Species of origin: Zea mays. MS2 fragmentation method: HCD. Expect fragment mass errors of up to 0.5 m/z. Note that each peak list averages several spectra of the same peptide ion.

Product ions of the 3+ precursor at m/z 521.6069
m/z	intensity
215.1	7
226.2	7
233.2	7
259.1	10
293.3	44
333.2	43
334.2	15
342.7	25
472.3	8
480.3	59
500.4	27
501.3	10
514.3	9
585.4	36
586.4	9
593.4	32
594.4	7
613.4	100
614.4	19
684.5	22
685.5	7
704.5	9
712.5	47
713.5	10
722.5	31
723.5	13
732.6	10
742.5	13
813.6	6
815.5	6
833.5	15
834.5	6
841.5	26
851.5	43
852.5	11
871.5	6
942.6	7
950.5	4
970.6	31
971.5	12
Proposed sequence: VDRELVEELFADK
Assignment confidence: 0.99
Next best: none found
Mods: none | Molecular formula: C69H111N17O24 | Monoisotopic mass: 1561.7988 Da | Explained intensity: 76% | Backbone bonds with an ion: 9 of 12 | Residues whose order the peaks leave open: R3-E4, A11-K13
Peak identities: 333.2 y3, 480.3 y4, 593.4 y5, 722.5 y6, 851.5 y7, 950.5 y8, 732.6 y12++, 215.1 b2, 500.4 b4, 613.4 b5, 712.5 b6, 841.5 b7, 970.6 b8, 704.5 y6-H2O, 833.5 y7-H2O, 472.3 a4, 585.4 a5, 501.3 b4 iso1, 594.4 y5 iso1, 614.4 b5 iso1, 713.5 b6 iso1, 723.5 y6 iso1, 834.5 y7-H2O iso1, 852.5 y7 iso1, 971.5 b8 iso1